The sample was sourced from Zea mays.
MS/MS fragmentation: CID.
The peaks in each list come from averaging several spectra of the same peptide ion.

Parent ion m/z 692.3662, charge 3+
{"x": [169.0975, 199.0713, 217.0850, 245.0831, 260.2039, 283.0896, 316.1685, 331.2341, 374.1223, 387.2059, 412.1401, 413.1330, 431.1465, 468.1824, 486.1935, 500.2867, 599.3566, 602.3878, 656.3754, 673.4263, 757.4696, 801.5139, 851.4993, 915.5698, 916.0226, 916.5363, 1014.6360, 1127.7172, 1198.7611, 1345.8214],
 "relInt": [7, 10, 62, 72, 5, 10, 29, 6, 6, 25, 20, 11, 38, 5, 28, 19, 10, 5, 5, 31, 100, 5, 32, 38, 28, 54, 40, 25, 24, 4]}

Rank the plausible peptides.
DEEGMPAFALVNKATGLAIK
Probability: 0.99

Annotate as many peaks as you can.
mz,ion
169.0975,PA internal
217.0850,a2
245.0831,b2
260.2039,y2
316.1685,PAF internal
331.2341,y3
374.1223,b3
387.2059,PAFA internal
413.1330,b4-H2O
431.1465,b4
500.2867,PAFAL internal
599.3566,PAFALV internal
602.3878,y6
673.4263,y7
757.4696,y15^2
801.5139,y8
851.4993,y17^2
915.5698,y9
916.0226,y18^2
916.5363,y18^2 isotope
1014.6360,y10
1127.7172,y11
1198.7611,y12
1345.8214,y13

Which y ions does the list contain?
y2, y3, y6, y7, y8, y9, y10, y11, y12, y13, y15, y17 and y18.

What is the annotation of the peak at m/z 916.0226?
The ion y18^2 accounts for m/z 916.0226: the last 18 residues (EGMPAFALVNKATGLAIK), charge 2+.